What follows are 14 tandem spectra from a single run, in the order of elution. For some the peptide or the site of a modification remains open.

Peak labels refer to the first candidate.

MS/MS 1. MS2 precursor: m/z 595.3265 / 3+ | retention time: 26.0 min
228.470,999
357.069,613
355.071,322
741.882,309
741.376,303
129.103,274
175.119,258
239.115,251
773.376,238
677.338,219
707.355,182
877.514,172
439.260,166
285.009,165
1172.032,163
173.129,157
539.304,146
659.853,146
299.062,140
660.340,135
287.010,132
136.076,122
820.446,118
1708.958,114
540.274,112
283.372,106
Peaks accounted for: -
Top hit: unassigned

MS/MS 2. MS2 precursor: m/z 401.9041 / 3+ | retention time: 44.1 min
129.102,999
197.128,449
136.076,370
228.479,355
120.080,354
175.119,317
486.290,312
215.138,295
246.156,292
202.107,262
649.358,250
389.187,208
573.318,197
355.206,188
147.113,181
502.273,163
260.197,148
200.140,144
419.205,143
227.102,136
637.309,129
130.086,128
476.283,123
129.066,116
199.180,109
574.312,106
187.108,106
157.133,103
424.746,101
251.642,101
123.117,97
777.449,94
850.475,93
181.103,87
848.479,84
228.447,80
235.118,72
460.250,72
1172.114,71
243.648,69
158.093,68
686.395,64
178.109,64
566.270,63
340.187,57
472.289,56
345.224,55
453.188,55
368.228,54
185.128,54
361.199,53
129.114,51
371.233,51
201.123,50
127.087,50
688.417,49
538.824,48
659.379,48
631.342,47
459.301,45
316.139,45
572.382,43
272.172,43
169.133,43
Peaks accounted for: {"y_1-H2O": 129.10, "y_1-NH3": 130.09, "imm(Y)": 136.08, "y_1": 147.11, "a_2": 215.14, "y_4++": 243.65, "y_2": 260.20, "int(PEI)": 340.19, "y_3-H2O": 371.23, "y_7++": 424.75, "y_8-H2O++": 472.29, "int(LAKY)": 476.28, "y_4": 486.29, "y_5-H2O": 631.34, "y_5": 649.36, "y_6": 777.45, "y_7": 848.48}
Top hit: EILAKYPEIK
Match confidence: probable
PTMs: none | Calculated monoisotopic mass: 1202.6911 Da | Error: -0.5 ppm | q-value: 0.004 | From protein: Sphingolipid delta(4)-desaturase DES1 (DEGS1, O15121)

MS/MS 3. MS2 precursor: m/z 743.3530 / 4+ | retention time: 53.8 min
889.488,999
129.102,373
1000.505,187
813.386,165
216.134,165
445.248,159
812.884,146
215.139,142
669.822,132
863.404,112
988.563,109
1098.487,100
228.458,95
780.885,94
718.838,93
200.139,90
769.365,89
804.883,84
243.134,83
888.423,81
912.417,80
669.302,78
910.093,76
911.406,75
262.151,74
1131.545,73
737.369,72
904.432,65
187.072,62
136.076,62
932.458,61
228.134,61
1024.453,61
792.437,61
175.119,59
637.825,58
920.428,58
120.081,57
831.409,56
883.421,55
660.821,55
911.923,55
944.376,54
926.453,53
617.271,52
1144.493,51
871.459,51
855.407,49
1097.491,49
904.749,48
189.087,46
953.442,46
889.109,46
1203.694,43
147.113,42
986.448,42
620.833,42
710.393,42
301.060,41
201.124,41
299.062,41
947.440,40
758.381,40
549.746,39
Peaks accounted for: {"y_1": 175.12, "a_2": 215.14, "b_2": 243.13, "y_2": 262.15, "y_11++": 669.30, "y_12++": 718.84, "y_13-CH4SO++": 737.37, "y_13++": 769.37, "y_14-CH4SO++": 780.89, "y_14++": 812.88, "y_14++ isotope": 813.39, "y_15-CH4SO++": 831.41, "y_15++": 863.40, "b_8": 871.46, "y_16-CH4SO++": 888.42, "y_24+++": 910.09, "y_16-NH3++": 911.92, "y_16-NH3++ isotope": 912.42, "y_16++": 920.43, "b_18++": 953.44, "b_9": 1000.51, "b_10": 1131.55}
Top hit: LENARLSSEMNTSTVNSAREELM(ox)ESR
Match confidence: probable
PTMs: oxidation on M23 | Calculated monoisotopic mass: 2969.3819 Da | Error: +0.3 ppm | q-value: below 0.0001 | From protein: Lamin-B1 (LMNB1, P20700)

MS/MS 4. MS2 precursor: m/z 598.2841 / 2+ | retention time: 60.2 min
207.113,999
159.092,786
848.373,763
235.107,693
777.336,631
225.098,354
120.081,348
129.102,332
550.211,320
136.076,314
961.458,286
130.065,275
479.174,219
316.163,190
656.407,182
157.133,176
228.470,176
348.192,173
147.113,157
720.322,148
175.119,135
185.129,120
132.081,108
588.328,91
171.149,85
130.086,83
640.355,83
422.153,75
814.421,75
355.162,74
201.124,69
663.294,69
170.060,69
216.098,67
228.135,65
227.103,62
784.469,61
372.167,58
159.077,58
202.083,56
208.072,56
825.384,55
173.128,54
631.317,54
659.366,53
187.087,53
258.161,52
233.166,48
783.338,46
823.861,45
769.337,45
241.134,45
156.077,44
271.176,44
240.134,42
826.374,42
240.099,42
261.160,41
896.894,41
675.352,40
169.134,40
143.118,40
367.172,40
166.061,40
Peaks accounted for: {"imm(F)": 120.08, "y_1": 175.12, "a_2": 207.11, "b_2": 235.11, "b_3": 348.19, "y_6": 720.32, "y_7": 848.37, "y_8": 961.46}
Top hit: FSLQEAETDR
Match confidence: uncertain

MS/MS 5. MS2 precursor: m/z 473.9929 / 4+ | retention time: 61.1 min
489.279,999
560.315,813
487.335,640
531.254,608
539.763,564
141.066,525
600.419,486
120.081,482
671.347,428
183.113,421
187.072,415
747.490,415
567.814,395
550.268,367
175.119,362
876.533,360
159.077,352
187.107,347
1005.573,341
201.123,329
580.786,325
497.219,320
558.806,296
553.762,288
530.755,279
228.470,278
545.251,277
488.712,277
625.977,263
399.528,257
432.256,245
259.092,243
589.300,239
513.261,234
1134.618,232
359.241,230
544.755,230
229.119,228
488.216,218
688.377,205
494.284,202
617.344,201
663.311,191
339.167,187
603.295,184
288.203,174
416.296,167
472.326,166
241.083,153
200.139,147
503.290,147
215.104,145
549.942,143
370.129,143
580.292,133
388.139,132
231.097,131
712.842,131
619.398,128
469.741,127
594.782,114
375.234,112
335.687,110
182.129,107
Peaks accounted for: -
Top hit: no reliable match
Several fragments fit a peptide of similar m/z: ADVEEEFLALRK, 3+, precursor 473.92. Ions: b_2 187.07, y_3 416.30, y_4 487.34, y_5 600.42, y_6 747.49, y_7 876.53, y_8 1005.57, y_9 1134.62

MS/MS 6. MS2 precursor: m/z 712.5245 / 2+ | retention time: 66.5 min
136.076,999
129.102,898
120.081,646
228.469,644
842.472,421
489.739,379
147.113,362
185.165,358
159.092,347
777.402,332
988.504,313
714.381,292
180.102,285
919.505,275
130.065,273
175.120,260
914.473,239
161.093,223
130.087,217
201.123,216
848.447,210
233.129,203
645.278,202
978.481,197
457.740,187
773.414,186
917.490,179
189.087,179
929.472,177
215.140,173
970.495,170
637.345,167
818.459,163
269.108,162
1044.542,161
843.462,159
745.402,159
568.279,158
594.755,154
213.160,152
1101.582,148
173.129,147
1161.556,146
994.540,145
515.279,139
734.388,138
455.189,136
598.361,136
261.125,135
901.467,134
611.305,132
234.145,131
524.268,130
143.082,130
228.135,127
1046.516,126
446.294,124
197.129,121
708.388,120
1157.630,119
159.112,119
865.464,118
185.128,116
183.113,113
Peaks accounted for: -
Top hit: not identified
Several fragments fit a peptide of similar m/z: STTLRVDQSILTGESVSVIK, 3+, precursor 711.73. Ions: y_1 147.11, b_2 189.09, y_4 446.29, b_7 773.41, y_8 818.46, y_9 919.51, b_9 988.50

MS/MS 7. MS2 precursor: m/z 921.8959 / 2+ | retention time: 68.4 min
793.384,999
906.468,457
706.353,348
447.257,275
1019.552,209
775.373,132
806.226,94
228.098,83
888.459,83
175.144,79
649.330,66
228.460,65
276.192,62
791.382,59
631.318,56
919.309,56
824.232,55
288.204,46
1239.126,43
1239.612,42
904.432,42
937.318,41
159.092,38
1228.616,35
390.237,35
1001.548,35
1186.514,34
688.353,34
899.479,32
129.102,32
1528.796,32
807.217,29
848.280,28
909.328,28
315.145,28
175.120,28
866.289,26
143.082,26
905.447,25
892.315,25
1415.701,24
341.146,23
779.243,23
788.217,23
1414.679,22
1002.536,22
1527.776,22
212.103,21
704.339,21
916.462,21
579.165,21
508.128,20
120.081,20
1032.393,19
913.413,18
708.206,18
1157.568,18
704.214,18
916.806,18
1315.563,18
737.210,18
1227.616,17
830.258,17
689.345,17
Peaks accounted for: -
Top hit: no peptide assigned

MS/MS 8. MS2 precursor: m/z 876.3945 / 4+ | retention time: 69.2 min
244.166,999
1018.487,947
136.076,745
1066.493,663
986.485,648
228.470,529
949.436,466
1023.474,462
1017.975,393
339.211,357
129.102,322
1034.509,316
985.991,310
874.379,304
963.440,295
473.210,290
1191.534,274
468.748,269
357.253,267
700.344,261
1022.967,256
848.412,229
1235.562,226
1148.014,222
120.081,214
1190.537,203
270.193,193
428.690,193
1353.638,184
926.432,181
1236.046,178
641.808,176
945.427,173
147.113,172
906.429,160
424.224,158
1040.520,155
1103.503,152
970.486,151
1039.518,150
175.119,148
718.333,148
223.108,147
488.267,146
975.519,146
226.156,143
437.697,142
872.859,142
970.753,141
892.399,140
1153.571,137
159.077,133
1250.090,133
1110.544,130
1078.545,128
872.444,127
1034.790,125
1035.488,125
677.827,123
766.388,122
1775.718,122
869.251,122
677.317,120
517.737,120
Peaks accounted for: -
Top hit: unknown

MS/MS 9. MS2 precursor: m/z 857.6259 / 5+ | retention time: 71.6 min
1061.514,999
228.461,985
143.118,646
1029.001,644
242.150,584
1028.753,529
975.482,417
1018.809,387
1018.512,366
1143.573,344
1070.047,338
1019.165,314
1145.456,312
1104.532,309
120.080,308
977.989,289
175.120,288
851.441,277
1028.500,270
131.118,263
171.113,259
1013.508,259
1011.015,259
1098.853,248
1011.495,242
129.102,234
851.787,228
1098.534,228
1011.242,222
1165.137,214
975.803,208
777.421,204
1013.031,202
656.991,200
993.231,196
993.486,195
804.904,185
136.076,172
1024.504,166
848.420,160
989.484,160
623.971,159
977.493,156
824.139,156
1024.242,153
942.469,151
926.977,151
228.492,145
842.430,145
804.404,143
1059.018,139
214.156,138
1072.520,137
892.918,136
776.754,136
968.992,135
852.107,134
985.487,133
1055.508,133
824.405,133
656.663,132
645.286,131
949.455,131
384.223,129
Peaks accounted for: -
Top hit: unidentified

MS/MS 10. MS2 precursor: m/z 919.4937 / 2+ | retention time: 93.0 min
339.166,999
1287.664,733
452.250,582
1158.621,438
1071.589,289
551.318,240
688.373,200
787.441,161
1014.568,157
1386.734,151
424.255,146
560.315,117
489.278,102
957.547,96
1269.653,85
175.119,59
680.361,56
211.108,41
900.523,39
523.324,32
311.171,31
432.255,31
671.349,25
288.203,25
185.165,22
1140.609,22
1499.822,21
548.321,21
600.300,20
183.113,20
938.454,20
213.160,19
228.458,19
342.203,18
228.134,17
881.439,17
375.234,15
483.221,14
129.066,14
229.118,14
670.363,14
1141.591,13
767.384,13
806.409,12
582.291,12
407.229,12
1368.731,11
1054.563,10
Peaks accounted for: -
Top hit: not identified

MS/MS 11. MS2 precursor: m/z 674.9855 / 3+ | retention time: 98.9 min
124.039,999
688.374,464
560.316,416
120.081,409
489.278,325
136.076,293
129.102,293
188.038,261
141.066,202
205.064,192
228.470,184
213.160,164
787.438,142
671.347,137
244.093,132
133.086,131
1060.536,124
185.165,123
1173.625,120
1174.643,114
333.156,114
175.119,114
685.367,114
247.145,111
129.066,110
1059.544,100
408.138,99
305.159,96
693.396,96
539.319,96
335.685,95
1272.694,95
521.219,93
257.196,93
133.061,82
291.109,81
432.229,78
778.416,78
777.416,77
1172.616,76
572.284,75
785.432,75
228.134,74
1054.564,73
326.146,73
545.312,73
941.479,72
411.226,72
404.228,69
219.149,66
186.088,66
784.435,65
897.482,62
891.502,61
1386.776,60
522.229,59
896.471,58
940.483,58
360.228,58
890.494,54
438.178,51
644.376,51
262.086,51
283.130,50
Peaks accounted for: -
Top hit: no peptide assigned
Several fragments fit a peptide of similar m/z: GM(ox)GGAFVLVLYDEIKKYT, 3+, precursor 674.02. Ions: b_2 205.06, b_3 262.09, y_2 283.13, y_3 411.23, y_4 539.32, y_7 896.47, y_9 1172.62

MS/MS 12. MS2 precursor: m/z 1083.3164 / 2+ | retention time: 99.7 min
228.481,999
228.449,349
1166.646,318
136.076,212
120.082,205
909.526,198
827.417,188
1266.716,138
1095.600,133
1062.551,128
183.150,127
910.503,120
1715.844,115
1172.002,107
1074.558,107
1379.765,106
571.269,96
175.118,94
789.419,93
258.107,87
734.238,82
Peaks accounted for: -
Top hit: none found

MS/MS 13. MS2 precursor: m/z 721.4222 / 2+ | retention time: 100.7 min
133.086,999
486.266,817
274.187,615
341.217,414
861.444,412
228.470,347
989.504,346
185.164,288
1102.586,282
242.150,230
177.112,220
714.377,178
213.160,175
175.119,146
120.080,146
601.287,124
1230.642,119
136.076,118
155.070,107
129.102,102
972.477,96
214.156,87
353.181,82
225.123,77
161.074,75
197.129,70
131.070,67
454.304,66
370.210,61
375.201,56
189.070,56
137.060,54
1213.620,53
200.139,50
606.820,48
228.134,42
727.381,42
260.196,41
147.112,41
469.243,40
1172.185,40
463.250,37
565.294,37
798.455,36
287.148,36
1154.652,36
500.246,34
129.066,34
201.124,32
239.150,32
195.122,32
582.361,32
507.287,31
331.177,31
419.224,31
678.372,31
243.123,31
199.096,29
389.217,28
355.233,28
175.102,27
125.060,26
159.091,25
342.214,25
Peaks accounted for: -
Top hit: no peptide assigned

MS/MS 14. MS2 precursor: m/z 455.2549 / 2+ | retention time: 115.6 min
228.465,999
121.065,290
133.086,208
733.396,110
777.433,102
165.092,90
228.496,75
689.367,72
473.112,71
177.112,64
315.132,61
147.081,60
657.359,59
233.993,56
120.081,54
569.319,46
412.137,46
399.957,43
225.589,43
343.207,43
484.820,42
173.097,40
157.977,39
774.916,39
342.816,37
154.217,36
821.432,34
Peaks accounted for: -
Top hit: no reliable match

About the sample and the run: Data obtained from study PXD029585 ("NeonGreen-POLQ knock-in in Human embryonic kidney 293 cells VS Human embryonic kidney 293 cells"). Species sampled: Homo sapiens. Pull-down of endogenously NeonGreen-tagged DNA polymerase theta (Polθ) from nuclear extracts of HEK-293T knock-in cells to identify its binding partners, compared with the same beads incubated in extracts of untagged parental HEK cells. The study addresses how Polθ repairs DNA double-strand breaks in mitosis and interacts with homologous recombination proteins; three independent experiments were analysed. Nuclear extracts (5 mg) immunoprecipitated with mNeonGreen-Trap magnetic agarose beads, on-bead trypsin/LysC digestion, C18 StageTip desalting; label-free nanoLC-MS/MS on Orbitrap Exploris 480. Recorded for this sample: strain: HEK-293T; material: nuclear extract; extract: mNeonGreen-Trap immunoprecipitation. The peptides result from digestion with trypsin. Acquisition: HCD on Orbitrap Exploris 480.